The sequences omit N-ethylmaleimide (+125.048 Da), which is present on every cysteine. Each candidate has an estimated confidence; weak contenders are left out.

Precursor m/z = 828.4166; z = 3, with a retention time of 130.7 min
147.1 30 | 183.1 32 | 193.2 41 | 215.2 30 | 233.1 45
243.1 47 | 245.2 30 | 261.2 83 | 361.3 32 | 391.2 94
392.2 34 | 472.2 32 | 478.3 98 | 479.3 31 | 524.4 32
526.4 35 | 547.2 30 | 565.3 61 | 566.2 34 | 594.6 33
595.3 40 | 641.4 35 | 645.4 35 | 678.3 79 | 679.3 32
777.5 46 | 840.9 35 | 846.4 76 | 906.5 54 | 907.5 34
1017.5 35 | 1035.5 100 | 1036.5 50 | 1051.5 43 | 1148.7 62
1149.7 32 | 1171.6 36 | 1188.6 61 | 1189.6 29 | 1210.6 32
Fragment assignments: 147.1 = y1; 391.2 = y3; 478.3 = y4; 565.3 = y5; 678.3 = y6; 777.5 = y7; 906.5 = y8; 1035.5 = y9; 1148.7 = y10; 261.2 = b2; 846.4 = b7; 1188.6 = b10; 594.6 = b10++; 547.2 = y5-H2O; 243.1 = b2-H2O; 233.1 = a2; 392.2 = y3 M+1; 479.3 = y4 M+1; 679.3 = y6 M+1; 907.5 = y8 M+1; 1036.5 = y9 M+1; 1149.7 = y10 M+1; 1189.6 = b10 M+1
Sequence: LFVNEENVNEFLEEVLSSPFK, confident
Modified residues: none
Theoretical neutral mass: 2482.2268 Da
Mass error: +0.5 ppm
Share of listed intensity explained: 68%
Bond coverage: 12 of 20
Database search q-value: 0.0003
Protein: Protein kintoun (DNAAF2, Q9NVR5)
Protein positions: 624-644
Stretches of unproven order: L1-F2, V3-N7, V8-E10, P19-F20

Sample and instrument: Species in the dataset: Homo sapiens and Mus musculus. In situ TCA precipitation, lysis with NEM thiol blocking, acetone re-precipitation, in-gel trypsin digestion; C18 nanoLC 130-min gradient, Orbitrap Fusion Lumos with FAIMS (-40/-55/-70 V), DDA with HCD and ion-trap MS2. Sample details: extract: in-gel tryptic digest. Protease for the digest: trypsin. MS2 spectra: HCD, acquired on Orbitrap Fusion Lumos. Low-resolution MS/MS; allow 0.5 m/z on fragment masses.